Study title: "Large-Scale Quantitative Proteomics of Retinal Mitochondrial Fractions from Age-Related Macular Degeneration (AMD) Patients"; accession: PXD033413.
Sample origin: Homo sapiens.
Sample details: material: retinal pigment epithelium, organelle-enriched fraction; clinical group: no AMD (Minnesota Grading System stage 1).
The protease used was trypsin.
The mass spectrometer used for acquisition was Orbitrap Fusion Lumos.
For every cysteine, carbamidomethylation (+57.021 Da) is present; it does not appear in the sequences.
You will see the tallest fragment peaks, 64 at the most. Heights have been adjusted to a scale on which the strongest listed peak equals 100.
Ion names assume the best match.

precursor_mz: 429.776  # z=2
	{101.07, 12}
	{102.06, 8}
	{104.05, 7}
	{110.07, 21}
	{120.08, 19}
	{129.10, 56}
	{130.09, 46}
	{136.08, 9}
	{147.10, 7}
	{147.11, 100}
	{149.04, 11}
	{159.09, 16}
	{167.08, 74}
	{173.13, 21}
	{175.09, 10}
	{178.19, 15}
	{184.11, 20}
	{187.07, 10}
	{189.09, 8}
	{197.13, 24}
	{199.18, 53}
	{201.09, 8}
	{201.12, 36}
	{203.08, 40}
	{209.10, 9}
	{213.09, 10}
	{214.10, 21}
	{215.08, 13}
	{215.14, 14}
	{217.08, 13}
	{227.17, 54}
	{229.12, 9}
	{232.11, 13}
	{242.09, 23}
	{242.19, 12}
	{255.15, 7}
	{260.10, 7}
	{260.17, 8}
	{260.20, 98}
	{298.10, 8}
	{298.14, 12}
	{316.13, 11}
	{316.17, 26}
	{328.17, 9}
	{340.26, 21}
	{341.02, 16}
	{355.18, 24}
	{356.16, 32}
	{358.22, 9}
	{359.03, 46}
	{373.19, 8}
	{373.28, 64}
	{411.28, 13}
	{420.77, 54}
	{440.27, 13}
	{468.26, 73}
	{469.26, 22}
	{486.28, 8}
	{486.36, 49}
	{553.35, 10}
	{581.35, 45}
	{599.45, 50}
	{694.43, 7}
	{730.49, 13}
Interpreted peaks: 147.11 (y1 +K), 260.20 (y2 +L), 373.28 (y3 +I), 486.36 (y4 +L), 599.45 (y5 +L), 730.49 (y6 +M), 260.10 (b2 +QM), 373.19 (b3 +L), 129.10 (y1-H2O), 130.09 (y1-NH3), 242.19 (y2-H2O), 242.09 (b2-H2O), 355.18 (b3-H2O), 356.16 (b3-NH3), 468.26 (b4-H2O), 581.35 (b5-H2O), 694.43 (b6-H2O), 101.07 (a1), 232.11 (a2), 420.77 (parent-H2O^2), 199.18 (internal-LL-CO), 227.17 (internal-LL), 340.26 (internal-LLI), 358.22 (internal-MLL), 104.05 (M immonium)
Possible identities:
* QMLLILK (prob. 99%)
Mods: none | Calculated monoisotopic mass: 857.5408 Da | Cleavages seen: 6 of 6 | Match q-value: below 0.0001 | Protein match: AarF domain-containing protein kinase 1 (ADCK1, Q86TW2) | Organism: Homo sapiens | Neutral mass: 857.537 Da | Order not shown by the fragments: none